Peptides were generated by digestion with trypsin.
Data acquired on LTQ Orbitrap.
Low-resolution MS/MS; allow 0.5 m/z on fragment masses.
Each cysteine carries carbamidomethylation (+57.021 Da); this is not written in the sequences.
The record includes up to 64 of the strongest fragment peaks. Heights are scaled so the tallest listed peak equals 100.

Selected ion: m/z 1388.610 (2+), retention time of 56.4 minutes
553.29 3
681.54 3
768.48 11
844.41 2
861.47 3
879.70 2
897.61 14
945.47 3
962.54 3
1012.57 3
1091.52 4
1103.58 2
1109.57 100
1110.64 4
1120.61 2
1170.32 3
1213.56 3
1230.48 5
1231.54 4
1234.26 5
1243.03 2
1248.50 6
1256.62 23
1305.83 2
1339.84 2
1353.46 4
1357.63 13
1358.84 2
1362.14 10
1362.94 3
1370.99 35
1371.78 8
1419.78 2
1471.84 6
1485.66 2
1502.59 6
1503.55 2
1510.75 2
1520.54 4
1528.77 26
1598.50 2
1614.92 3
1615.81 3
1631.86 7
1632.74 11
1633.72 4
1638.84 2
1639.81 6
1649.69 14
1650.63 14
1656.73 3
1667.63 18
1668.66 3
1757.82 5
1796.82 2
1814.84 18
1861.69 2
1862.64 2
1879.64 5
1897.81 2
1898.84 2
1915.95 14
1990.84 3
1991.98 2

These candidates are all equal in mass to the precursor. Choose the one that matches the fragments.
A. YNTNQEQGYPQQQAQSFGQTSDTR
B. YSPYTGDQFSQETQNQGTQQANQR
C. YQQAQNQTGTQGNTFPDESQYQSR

YQQAQNQTGTQGNTFPDESQYQSR, labeled C.

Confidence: very strong, 99%
Peak labels: 553.29: y(4)+, 681.54: y(5)+, 768.48: y(6)+, 844.41: b(7)-NH3+, 861.47: b(7)+, 897.61: y(7)+, 945.47: b(8)-NH3+, 962.54: b(8)+, 1012.57: y(8)+, 1091.52: y(9)-H2O+, 1103.58: b(10)-NH3+, 1109.57: y(9)+, 1110.64: y(9)+ isotope, 1120.61: b(10)+, 1230.48: b(11)-H2O+, 1243.03: y(22)++, 1248.50: b(11)+, 1256.62: y(10)+, 1357.63: y(11)+, 1419.78: b(13)+, 1471.84: y(12)+, 1502.59: b(14)-H2O+, 1503.55: b(14)-H2O+ isotope, 1510.75: y(13)-H2O+, 1520.54: b(14)+, 1528.77: y(13)+, 1638.84: y(14)-H2O+, 1649.69: b(15)-H2O+, 1650.63: b(15)-H2O+ isotope, 1656.73: y(14)+, 1667.63: b(15)+, 1668.66: b(15)+ isotope, 1757.82: y(15)+, 1796.82: y(16)-H2O+, 1814.84: y(16)+, 1897.81: y(17)-H2O+, 1915.95: y(17)+, 1990.84: b(18)-H2O+